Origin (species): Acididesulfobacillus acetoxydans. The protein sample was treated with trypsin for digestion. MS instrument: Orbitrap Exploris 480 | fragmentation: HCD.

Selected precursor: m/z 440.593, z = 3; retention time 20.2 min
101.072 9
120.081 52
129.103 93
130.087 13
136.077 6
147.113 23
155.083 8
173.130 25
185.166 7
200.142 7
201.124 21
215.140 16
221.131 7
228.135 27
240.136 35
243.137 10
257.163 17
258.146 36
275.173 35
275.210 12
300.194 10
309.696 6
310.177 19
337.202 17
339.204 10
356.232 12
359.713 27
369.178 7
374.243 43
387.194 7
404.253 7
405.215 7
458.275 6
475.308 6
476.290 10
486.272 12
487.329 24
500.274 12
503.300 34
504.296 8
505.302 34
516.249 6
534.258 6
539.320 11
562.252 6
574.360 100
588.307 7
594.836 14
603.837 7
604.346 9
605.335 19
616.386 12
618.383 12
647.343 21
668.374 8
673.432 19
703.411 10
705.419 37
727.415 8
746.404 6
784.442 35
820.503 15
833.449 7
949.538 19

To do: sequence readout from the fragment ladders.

Precursor m/z = 440.593, charge = 3+, neutral mass = 1318.757 Da.

The y ions, taken from the C-terminus, build up from water plus a proton (19.018):
y1 147.113: +128.095 = K
y2 275.173: +128.060 = Q
y3 374.243: +99.070 = V
y4 487.329: +113.086 = L/I
y5 574.360: +87.031 = S
y6 673.432: +99.072 = V
y7 820.503: +147.071 = F
y8 949.538: +129.035 = E
Remaining mass between the last y ion and MH+: 370.23 = residues not identified by this step

b series, read from the N-terminus, starting from a proton (1.007):
b2 243.137: +242.130 = possibly E + L/I, or K + N (order not shown)
b4 500.274: +257.137 = possibly E + K, or R + T (order not shown)
b5 647.343: +147.069 = F
b6 746.404: +99.061 = V
b7 833.449: +87.045 = S

The complement of y 949.538 lies 128.10 from b 243.137: K

Partial sequence: <242.130>KEFVSLVQK. Mass does not tell L from I, so L stands for either.

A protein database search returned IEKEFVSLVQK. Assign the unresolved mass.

- IE: calculated 242.127, observed 242.130
Whole peptide: calculated 1318.750 Da, measured 1318.757.

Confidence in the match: very strong
Ion assignments: 101.072 -> immonium Q, 120.081 -> immonium F, 129.103 -> y1-H2O, 130.087 -> y1-NH3, 147.113 -> y1, 173.130 -> internal SL-CO, 200.142 -> internal VQ-CO, 201.124 -> internal SL, 215.140 -> a2, 228.135 -> internal VQ, 243.137 -> b2, 257.163 -> y2-H2O, 258.146 -> y2-NH3, 275.173 -> y2, 300.194 -> internal VSL, 374.243 -> y3, 405.215 -> internal KEF, 487.329 -> y4, 500.274 -> b4, 534.258 -> internal EKEF, 539.320 -> y9++, 574.360 -> y5, 594.836 -> y10-H2O++, 603.837 -> y10++, 647.343 -> b5, 673.432 -> y6, 746.404 -> b6, 820.503 -> y7, 833.449 -> b7, 949.538 -> y8
Likely co-fragmented peptide: KNIFISLTEKK, charge 3, m/z 440.94; its peaks: 275.210 -> y2, 356.232 -> b3, 404.253 -> y3, 503.300 -> b4, 505.302 -> y4, 616.386 -> b5, 618.383 -> y5, 705.419 -> y6